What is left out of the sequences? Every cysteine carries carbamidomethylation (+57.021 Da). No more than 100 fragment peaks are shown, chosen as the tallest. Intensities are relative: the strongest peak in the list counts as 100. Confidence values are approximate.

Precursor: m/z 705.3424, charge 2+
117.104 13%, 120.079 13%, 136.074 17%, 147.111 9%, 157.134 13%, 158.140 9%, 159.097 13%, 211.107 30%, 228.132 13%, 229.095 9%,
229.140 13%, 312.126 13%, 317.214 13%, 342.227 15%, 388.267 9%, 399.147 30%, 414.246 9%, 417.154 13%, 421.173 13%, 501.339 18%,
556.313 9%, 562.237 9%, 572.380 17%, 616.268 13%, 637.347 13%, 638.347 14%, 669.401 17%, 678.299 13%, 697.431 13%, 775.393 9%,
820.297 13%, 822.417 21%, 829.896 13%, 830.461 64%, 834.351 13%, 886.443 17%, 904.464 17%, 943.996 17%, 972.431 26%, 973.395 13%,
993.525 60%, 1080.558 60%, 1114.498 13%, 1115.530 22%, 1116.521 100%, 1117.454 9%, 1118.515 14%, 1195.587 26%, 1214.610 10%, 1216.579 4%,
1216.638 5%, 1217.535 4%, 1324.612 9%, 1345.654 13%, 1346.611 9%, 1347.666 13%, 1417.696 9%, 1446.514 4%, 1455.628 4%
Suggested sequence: [Acetyl]-ATDSYEEAIAGLK [0.99]
Mods: acetylation on the N-terminus
Formula: C61H96N14O24
Monoisotopic mass: 1408.6722 Da
Precursor mass error: -1.4 ppm
Observed mass: 1408.670 Da
Explained peaks: y1+ +K 147.111; y3+ +GL 317.214; y5+ +IA 501.339; y6+ +A 572.380; y8+ +EE 830.461; y9+ +Y 993.525; y10+ +S 1080.558; y11+ +D 1195.587; b4+ 417.154; b4-H2O+ 399.147; b7-H2O+ 820.297; immonium Y 136.074

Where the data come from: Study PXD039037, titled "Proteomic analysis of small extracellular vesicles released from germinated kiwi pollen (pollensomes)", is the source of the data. Source organism: Actinidia chinensis. The sample: material: extracellular vesicles from pollen; treatment: germinated pollen; medium: germination medium (10% sucrose, boric acid, calcium nitrate). The peptides come from proteins digested with trypsin. Instrument of acquisition: TripleTOF 6600.